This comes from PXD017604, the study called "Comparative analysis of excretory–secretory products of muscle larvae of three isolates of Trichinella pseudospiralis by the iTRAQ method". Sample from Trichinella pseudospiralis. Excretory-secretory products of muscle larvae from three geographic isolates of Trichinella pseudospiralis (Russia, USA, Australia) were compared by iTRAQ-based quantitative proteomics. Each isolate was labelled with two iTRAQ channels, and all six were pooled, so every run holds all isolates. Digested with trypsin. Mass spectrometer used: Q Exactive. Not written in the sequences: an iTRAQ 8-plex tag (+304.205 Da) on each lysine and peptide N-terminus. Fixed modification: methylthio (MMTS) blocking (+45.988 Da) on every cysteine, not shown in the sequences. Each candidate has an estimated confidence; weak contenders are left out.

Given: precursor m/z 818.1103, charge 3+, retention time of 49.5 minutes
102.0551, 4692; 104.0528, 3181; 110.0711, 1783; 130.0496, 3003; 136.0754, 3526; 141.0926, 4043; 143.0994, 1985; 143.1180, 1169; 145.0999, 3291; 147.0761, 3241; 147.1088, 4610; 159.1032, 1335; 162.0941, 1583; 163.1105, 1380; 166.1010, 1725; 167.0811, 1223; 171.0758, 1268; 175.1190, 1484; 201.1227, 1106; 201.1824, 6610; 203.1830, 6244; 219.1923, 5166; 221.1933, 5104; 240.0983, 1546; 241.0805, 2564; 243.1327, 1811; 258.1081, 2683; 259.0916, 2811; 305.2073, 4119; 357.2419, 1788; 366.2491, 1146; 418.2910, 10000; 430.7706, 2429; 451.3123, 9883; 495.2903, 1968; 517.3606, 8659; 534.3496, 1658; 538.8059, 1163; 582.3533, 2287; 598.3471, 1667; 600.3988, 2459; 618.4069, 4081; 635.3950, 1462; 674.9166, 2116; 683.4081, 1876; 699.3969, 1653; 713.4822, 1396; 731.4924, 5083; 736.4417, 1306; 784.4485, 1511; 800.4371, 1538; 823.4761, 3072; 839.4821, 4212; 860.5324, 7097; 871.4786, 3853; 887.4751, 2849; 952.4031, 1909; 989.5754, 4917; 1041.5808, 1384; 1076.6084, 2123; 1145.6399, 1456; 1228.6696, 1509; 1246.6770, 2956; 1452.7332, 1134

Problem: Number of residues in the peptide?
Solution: Length: 17 residues.

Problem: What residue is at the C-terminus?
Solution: K, lysine.

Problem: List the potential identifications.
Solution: LVTLEESSTM(ox)GISTTMK (95%)

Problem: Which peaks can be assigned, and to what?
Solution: 102.0551: Imm-E; 104.0528: Imm-M; 305.2073: cleaved tag; 418.2910: b1; 451.3123: y1; 517.3606: b2; 582.3533: y2; 600.3988: b3-18; 618.4069: b3; 683.4081: y3; 713.4822: b4-18; 731.4924: b4; 784.4485: y4; 860.5324: b5; 871.4786: y5; 989.5754: b6; 1041.5808: y7; 1076.6084: b7; 1246.6770: b9-18